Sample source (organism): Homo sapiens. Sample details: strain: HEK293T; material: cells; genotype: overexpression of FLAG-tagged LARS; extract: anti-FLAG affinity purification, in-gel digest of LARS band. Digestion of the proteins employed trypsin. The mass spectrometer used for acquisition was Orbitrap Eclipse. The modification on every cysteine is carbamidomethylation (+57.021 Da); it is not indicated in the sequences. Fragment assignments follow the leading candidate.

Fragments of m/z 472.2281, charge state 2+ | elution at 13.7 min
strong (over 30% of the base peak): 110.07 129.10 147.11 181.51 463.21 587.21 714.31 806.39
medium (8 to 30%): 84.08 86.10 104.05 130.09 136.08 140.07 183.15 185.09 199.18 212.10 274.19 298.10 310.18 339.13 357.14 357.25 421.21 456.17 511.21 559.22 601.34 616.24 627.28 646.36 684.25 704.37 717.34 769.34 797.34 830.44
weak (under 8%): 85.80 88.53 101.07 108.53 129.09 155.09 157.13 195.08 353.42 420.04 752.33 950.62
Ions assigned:
84.08 → imm. K-NH3
86.10 → imm. L/I
104.05 → imm. M
110.07 → imm. H
129.10 → y1-H2O
130.09 → y1-NH3
147.11 → y1
298.10 → b2
357.25 → y3
456.17 → b4
587.21 → b5
646.36 → y6
684.25 → b6
797.34 → b7
806.39 → y7
Matches:
* HCTGMPIK 0.99
Monoisotopic mass: 942.4415 Da
Precursor error: +0.1 ppm
Explained intensity: 48%
Cleavages seen: 6 of 7
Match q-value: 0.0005
Source protein: Leucine--tRNA ligase, cytoplasmic (LARS1, Q9P2J5)
Residues: 91-98
Order not shown by the fragments: T3-G4